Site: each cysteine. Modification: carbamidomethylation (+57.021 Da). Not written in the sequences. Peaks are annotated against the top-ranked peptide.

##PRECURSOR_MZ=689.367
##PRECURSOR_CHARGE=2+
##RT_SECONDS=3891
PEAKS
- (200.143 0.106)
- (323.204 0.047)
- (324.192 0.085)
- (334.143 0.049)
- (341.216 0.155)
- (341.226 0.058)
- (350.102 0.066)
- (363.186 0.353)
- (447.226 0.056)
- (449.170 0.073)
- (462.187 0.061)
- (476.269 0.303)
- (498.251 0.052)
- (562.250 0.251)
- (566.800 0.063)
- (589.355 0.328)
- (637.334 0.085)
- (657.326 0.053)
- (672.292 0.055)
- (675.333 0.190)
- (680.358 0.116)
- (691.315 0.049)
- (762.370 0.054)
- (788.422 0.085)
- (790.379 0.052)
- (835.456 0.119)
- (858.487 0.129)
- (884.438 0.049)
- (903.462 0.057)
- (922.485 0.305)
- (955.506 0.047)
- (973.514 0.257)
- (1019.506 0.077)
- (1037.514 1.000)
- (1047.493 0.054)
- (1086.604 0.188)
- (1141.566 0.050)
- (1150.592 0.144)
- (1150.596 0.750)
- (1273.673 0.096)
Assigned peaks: 363.19: y3+ | 476.27: y4+ | 589.36: y5+ | 835.46: y7+ | 922.49: y8+ | 1037.51: y9+ | 1150.60: y10+ | 341.22: b3+ | 858.49: y8-CH4SO+ | 973.51: y9-CH4SO+ | 1019.51: y9-H2O+ | 1086.60: y10-CH4SO+ | 566.80: y10-H2O++ | 323.20: b3-H2O+ | 324.19: b3-NH3+ | 680.36: p-H2O++ | 334.14: SM(+15.99)V internal | 350.10: DSM(+15.99) internal | 447.23: SM(+15.99)VL internal | 449.17: DSM(+15.99)V internal
Suggested sequence: NLLDSM(+15.99)VLITDK, near certain, 99%
Modified residues: oxidation on M6
Theoretical neutral mass: 1376.7221 Da
Share of listed intensity explained: 73%
Cleavages seen: 7 of 11
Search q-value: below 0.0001
Taxon: Bos taurus
Neutral mass: 1376.719 Da

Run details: The material is from Bos taurus. The sample: strain: Holstein (donor dams); material: pooled embryos; setting: developed in vivo; time: 8-12 cell stage. Digested with trypsin. Measured on timsTOF Pro.